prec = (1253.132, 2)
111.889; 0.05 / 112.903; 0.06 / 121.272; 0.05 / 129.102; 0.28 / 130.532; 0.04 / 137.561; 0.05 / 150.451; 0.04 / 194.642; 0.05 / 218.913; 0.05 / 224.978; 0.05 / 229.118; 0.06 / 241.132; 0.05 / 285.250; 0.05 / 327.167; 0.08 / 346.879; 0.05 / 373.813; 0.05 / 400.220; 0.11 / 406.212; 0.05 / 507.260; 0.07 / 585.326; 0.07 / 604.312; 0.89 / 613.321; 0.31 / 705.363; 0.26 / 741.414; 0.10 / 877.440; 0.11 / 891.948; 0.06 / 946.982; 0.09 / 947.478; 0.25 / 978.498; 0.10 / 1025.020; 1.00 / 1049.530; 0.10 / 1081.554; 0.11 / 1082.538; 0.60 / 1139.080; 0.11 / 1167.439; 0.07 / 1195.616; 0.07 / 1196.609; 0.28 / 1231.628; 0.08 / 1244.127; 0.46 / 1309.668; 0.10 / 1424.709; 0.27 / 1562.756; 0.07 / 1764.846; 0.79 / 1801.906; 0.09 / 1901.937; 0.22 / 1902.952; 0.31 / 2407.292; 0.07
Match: DLLN[Deamidated]GVKPQDIDFATTATPTQMK (high)
Modifications: deamidation on N4
Elemental formula: C109H177N27O38S
Calculated monoisotopic mass: 2504.2469 Da
Share of listed intensity explained: 85%
Protein match: CCA tRNA nucleotidyltransferase 1, mitochondrial (TRNT1, Q96Q11)
Residues: 68-90
Observed mass: 2504.249 Da
Ions assigned: 1025.020 -> y(19)++; 604.312 -> y(5); 1764.846 -> y(16); 1082.538 -> y(20)++; 1244.127 -> precursor-H2O++; 1902.952 -> b(18) isotope; 613.321 -> b(6); 1196.609 -> y(11); 129.102 -> y(1)-H2O; 1424.709 -> y(13); 705.363 -> y(6); 1901.937 -> b(18); 877.440 -> y(8); 1139.080 -> y(21)++; 400.220 -> internal-N[Deamidated]GVK; 1081.554 -> b(10); 978.498 -> y(9); 1049.530 -> y(10); 1309.668 -> b(12); 741.414 -> b(7); 946.982 -> y(17)++; 327.167 -> internal-PTQ; 585.326 -> a(6); 507.260 -> y(4); 1195.616 -> y(22)++; 891.948 -> b(17)-H2O++; 229.118 -> b(2); 406.212 -> y(3)

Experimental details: In terms of species, the sample is from Homo sapiens. Sample details: material: cells; strain: 143B.TK- and its rho0 derivative (mixed); method: SILAC labelling, Q Exactive; silac mix: rho0 cells versus parental 143B.TK- cells. Protein cleavage by trypsin. The fragmentation method was HCD.